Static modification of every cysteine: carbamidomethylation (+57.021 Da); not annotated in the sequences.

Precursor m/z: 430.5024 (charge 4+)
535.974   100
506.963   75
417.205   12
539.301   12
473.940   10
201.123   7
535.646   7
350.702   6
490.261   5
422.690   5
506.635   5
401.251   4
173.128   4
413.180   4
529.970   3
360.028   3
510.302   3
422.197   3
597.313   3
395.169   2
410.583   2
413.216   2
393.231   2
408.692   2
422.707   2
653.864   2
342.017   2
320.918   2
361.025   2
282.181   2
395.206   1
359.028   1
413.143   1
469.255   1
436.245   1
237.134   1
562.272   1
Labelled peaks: y4 490.26 | y6^2+ +PI 350.70 | y10^3+ 393.23 | y11^2+ +E 653.86 | y11^3+ 436.25 | y12^3+ +L 473.94 | y13^3+ +V 506.96 | y14^3+ +S 535.97 | b2 +IS 201.12 | b9^2+ 510.30 | b11^3+ +PI 410.58 | b3-H2O 282.18 | a2 173.13
Likeliest peptide: ISVLEALRHPIQ(deam)VSR
Chance of being right: 0.95
Also possible: n/a
Modifications: deamidation on Q12
Elemental formula: C76H131N23O22
Intensity explained: 73%
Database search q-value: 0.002
Protein match: ATPase family AAA domain-containing protein 3A (Atad3a, Q925I1)
Protein positions: 290-304
Species: Mus musculus
Neutral mass: 1717.980 Da

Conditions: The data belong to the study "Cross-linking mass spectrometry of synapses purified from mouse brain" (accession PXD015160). Material from Mus musculus was analysed. Synaptosomes cross-linked with 1 mM DSSO, urea denaturation, DTT/iodoacetamide, Lys-C and trypsin digestion, C18 desalting, SCX fractionation; C18 reversed-phase LC, Orbitrap Fusion CID-MS2-MS3-ETD-MS2. Experimental condition: material: hippocampal synaptosomes; treatment: DSSO cross-linking. Protease: trypsin. How were the spectra acquired? On LTQ Orbitrap, using CID.